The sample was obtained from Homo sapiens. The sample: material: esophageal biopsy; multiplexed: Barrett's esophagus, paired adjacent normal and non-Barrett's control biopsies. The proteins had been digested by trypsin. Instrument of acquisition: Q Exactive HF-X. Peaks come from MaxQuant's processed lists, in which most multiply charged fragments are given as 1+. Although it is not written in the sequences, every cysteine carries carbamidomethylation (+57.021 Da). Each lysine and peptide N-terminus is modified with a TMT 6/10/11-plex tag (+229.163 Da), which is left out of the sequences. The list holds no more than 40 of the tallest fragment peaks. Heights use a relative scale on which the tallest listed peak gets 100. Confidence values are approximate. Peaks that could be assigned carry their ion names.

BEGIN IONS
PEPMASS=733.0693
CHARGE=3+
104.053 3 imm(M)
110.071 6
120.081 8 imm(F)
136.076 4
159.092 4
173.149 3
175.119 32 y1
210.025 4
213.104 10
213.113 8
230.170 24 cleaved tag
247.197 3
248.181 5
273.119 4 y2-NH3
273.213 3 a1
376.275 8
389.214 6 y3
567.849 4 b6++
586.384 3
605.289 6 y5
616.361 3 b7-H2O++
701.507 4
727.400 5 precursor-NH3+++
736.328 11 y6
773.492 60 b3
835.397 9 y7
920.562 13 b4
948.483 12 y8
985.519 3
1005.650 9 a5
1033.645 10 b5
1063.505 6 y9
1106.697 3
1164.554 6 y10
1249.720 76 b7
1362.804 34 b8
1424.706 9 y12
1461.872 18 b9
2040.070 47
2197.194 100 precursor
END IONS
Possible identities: {"AKDFLTDLVMSEVDR": "confident, 99%"}
Molecular formula: C91[13C]8H163N21[15N]2O30S
Calculated mass: 2196.1866 Da
Share of listed intensity explained: 81%
Bonds covered: 10 of 14
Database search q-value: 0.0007
Organism: Homo sapiens
Neutral mass: 2196.186 Da